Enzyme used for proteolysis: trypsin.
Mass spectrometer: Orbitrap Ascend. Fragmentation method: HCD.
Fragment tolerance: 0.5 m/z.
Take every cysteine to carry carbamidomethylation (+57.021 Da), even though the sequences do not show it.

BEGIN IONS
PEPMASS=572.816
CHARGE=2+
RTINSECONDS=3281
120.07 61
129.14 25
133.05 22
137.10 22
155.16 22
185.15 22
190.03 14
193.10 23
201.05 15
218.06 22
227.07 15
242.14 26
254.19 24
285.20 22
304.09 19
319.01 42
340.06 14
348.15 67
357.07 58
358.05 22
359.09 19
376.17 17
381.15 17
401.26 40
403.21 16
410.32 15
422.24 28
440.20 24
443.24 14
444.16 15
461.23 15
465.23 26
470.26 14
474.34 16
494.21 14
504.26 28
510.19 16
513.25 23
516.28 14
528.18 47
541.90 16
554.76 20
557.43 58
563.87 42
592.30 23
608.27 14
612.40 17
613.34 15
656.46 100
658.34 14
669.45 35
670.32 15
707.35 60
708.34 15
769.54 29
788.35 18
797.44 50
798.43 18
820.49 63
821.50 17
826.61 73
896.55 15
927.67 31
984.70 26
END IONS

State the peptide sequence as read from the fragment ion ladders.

Precursor m/z 572.816, charge 2+, neutral mass 1143.617 Da.

y series, reading in from the C-terminus, initial value water plus a proton (19.018):
y? 155.16: +136.14 = a gap, left open
y? 254.19: +99.03 = V
y? 401.26: +147.07 = F
y? 557.43: +156.17 = possibly R, or G + V (order not shown)
y? 656.46: +99.03 = V
y? 769.54: +113.08 = L/I
y? 826.61: +57.07 = G
y? 927.67: +101.06 = T
y? 984.70: +57.03 = G
Mass difference, last y ion to MH+: 159.92 = C(+57.02)

b ions in order from the N-terminus, measured from a proton (1.007):
b2 218.06: +217.05 = possibly C(+57.02) + G (order not shown)
b3 319.01: +100.95 = T
b4 376.17: +57.16 = G

Result: CGTGLV<156.17>FV<136.14>, incomplete where a mass is shown. L stands for leucine or isoleucine, which have the same mass.

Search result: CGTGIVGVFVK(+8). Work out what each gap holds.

GV weighs 156.090, for the gap of 156.17.
K(+8) weighs 136.109, for the gap of 136.14.
Whole peptide: calculated 1143.620 Da, measured 1143.617.

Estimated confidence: 0.99
Assignments: y1 (155.16); y2 (254.19); y3 (401.26); y5 (557.43); y6 (656.46); y7 (769.54); y8 (826.61); y9 (927.67); y10 (984.70); b2 (218.06); b3 (319.01); b4 (376.17); y1-18 (137.10); a1 (133.05); a2 (190.03); a4 (348.15); a5 (461.23); p-18(2+) (563.87); imm(F) (120.07)